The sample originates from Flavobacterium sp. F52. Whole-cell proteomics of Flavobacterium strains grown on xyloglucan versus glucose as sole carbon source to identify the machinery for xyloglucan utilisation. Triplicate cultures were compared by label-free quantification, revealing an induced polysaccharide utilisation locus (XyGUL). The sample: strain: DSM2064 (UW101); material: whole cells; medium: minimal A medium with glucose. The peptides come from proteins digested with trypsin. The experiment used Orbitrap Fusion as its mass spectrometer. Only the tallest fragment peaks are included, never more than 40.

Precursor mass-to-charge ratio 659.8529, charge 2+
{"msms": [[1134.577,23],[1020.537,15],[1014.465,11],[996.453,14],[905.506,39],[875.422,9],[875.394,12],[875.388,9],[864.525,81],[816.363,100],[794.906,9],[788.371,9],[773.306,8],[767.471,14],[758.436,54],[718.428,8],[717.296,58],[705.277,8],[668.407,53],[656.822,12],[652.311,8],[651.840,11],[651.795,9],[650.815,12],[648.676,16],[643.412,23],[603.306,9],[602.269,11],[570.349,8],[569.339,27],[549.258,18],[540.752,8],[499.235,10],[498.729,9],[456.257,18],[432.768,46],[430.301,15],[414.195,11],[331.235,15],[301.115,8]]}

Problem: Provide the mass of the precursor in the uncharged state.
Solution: Mass (neutral) 1317.691 Da, computed as (m/z − 1.00728) × 2.

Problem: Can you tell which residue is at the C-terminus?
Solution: Lysine [K].

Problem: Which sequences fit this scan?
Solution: LANDFDNVVAIK
Estimated probability: 0.99

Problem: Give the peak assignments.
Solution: 301.115 [internal-AND], 331.235 [y3], 414.195 [b4], 430.301 [y4], 603.306 [y11^2+], 643.412 [y6], 758.436 [y7], 773.306 [b7-NH3], 905.506 [y8], 1020.537 [y9], 1134.577 [y10]

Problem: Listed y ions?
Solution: y3, y4, y6, y7, y8, y9, y10 and y11.

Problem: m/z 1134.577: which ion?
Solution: m/z 1134.577, ion y10, the last 10 residues (NDFDNVVAIK), charge 1+.